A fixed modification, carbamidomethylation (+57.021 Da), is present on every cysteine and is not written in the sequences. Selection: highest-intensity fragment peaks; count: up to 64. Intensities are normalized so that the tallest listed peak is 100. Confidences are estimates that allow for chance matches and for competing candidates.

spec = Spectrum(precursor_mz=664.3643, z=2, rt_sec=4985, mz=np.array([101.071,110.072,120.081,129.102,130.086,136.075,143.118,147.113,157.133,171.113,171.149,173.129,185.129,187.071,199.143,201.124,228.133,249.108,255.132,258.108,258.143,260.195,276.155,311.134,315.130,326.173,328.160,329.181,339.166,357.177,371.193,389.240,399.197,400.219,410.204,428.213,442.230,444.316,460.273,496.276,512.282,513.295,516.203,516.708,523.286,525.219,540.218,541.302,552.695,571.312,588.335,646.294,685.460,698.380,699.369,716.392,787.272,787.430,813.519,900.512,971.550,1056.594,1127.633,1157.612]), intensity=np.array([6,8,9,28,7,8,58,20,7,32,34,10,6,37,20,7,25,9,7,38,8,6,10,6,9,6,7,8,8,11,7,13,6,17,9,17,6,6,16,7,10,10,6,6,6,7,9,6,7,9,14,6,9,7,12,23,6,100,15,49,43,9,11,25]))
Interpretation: GLGEAIAQQALEK, probability 99%
Modified residues: none | Molecular formula: C57H98N16O20 | Monoisotopic mass: 1326.7143 Da | Precursor error: -0.2 ppm | Explained intensity: 73% | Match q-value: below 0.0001 | Species: Bacillus atrophaeus | Observed mass: 1326.714 Da
What each peak is: imm. Q (101.071), y(1)-H2O (129.102), y(1)-NH3 (130.086), a(2) (143.118), y(1) (147.113), int. AI-CO (157.133), b(2) (171.113), int. AI (185.129), int. GE (187.071), b(3) (228.133), int. GEA (258.108), y(2)-H2O (258.143), y(2) (276.155), int. AQQ (328.160), a(4) (329.181), b(4)-H2O (339.166), b(4) (357.177), int. LGEA (371.193), y(3) (389.240), int. AQQA (399.197), a(5) (400.219), b(5)-H2O (410.204), b(5) (428.213), int. QALE (442.230), y(4) (460.273), b(6)-H2O (523.286), b(6) (541.302), y(5)-NH3 (571.312), y(5) (588.335), y(6)-H2O (698.380), y(6)-NH3 (699.369), y(6) (716.392), y(7) (787.430), y(8) (900.512), y(9) (971.550), y(11) (1157.612)

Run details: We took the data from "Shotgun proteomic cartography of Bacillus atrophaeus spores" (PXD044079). Species of origin: Bacillus atrophaeus ATCC 9372. The sample: strain: ATCC 9372; material: spores; extract: SDS-PAGE single band, trypsin digest. The enzyme used for digestion was trypsin. Tandem mass spectra were obtained on Q Exactive HF.